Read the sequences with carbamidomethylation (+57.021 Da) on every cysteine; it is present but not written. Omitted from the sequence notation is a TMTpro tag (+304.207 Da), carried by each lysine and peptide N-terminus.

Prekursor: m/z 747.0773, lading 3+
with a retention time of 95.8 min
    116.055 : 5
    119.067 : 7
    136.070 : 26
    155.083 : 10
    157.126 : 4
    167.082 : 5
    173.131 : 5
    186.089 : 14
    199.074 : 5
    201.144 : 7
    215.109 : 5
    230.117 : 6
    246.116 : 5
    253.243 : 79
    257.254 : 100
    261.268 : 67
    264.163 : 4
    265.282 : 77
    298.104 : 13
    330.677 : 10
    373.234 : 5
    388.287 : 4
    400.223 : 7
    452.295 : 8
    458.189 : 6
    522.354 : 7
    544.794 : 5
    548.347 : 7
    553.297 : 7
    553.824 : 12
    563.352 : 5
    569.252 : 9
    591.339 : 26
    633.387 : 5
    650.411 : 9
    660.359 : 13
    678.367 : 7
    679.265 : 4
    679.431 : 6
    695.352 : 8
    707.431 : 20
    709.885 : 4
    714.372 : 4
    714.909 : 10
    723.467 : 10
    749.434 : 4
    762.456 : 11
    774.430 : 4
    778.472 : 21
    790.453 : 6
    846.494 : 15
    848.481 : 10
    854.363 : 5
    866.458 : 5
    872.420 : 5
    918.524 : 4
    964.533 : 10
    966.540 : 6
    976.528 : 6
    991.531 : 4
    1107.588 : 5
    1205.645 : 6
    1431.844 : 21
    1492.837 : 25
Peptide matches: {"SAQSLGQEVAGEAGGAAK": "near certain, 99%"}
Calculated monoisotopic mass: 2238.2101 Da
Intensity explained: 17%
Neutral mass: 2238.210 Da
Residues the ladder does not order: S1-Q3, L5-G6, E8-A10, G11-E12, G15-A16, A17-K18
Assignments:
- y2, 522.354
- a3, 563.352
- b3, 591.339
- y4-NH3, 633.387
- y4, 650.411
- b4-H2O, 660.359
- b4, 678.367
- y5, 707.431
- b5-NH3, 774.430
- y6, 778.472
- b6, 848.481
- y8, 964.533
- b7, 976.528

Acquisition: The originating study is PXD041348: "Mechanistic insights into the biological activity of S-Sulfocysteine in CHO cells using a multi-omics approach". organism=Cricetulus griseus. Sample details: run type: fraction series; strain: CHO-K1 GS; material: cells; extract: tryptic peptides, high pH reversed-phase fraction; fraction: fraction 2. enzyme=trypsin. Spectrometer: timsTOF Pro.